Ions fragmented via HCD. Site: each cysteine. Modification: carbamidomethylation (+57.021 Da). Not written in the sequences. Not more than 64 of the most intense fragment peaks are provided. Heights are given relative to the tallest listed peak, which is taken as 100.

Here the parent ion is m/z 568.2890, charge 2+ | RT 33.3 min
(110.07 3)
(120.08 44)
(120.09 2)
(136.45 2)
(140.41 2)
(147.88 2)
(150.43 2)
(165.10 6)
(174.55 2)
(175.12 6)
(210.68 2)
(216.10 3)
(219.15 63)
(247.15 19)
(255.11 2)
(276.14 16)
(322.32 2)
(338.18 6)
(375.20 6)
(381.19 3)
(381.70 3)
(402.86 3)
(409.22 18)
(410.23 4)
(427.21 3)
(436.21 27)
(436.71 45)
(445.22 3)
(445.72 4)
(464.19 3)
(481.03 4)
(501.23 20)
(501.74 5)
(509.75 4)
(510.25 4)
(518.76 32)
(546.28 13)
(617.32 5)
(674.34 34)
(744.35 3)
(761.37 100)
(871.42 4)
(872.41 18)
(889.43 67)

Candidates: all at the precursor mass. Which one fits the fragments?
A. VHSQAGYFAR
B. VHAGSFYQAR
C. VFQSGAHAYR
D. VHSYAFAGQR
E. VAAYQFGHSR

C. Matching the b and y ions to the spectrum gives 2 for A, 2 for B, 13 for C, 2 for D and 2 for E.

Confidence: 0.99
Fragment assignments: immonium H = 110.07; immonium F = 120.08; y(1) = 175.12; internal QS = 216.10; a(2) = 219.15; b(2) = 247.15; internal FQ = 276.14; y(2) = 338.18; b(3) = 375.20; y(7)^2 = 381.19; y(3) = 409.22; y(8)-H2O^2 = 436.21; y(8)-NH3^2 = 436.71; y(8)^2 = 445.22; y(9)-H2O^2 = 509.75; y(9)-H2O^2+i = 510.25; y(9)^2 = 518.76; y(4) = 546.28; y(5) = 617.32; y(6) = 674.34; y(7)-NH3 = 744.35; y(7) = 761.37; y(8)-H2O = 871.42; y(8)-NH3 = 872.41; y(8) = 889.43